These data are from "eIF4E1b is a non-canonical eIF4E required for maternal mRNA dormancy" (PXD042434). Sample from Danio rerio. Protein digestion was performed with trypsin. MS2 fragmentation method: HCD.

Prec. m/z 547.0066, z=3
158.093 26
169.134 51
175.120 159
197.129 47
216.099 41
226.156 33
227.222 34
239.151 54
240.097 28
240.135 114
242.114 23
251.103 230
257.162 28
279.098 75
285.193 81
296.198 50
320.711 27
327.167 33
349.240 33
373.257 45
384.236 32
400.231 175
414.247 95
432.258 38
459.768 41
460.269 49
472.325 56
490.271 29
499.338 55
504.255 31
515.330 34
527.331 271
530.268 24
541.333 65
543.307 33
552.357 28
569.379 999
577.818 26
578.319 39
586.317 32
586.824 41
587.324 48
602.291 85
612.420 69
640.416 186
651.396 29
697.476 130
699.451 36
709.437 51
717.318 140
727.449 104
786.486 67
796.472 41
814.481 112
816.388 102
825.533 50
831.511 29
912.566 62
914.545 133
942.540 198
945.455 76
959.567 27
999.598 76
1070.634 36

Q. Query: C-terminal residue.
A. Arginine (R)

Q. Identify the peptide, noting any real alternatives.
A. RVSAILSSQKPVVVR
Estimated confidence: 0.99

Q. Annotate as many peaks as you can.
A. 569.379 y5 | 527.331 b5 | 942.540 b9 | 640.416 b6 | 175.120 y1 | 914.545 a9 | 697.476 y6 | 814.481 b8 | 727.449 b7 | 414.247 b4 | 285.193 y5++ | 999.598 y9 | 612.420 a6 | 786.486 a8 | 541.333 p-NH3+++ | 912.566 y8 | 472.325 y4 | 499.338 a5 | 239.151 b2-NH3 | 169.134 internal PV-CO | 709.437 b7-H2O | 825.533 y7 | 296.198 internal PVV | 197.129 internal PV | 373.257 y3 | 216.099 internal SQ | 796.472 b8-H2O | 1070.634 b10 | 699.451 a7 | 226.156 internal KP | 349.240 y6++ | 552.357 y5-NH3 | 257.162 y2-NH3 | 320.711 b6++ | 158.093 y1-NH3

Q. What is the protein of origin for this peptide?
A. Large ribosomal subunit protein eL28 (rpl28, A0A286YBP4), residues 127 to 141.